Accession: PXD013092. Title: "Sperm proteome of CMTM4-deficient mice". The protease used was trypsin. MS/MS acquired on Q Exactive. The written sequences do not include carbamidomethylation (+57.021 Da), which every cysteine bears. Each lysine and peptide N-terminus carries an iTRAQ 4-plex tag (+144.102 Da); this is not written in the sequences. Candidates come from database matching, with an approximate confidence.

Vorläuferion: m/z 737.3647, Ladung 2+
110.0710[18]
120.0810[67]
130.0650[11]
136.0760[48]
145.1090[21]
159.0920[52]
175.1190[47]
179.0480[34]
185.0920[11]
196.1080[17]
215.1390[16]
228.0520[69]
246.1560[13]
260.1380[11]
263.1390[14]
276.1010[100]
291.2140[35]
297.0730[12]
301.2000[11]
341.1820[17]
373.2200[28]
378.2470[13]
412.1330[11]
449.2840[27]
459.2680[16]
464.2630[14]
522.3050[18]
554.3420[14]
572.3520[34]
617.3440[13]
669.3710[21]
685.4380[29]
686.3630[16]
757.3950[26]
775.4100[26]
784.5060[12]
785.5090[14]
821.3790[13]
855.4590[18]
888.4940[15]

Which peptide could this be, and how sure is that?
DIPFSAIYFPC
Confidence: 99%

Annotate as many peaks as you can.
120.0810 immonium F, 136.0760 immonium Y, 145.1090 whole tag, 179.0480 y1, 260.1380 b1, 276.1010 y2, 373.2200 b2, 617.3440 b4, 686.3630 b5-H2O, 757.3950 b6-H2O, 775.4100 b6, 888.4940 b7

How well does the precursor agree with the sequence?
Error +1.1 ppm vs. calculated m/z 737.3639.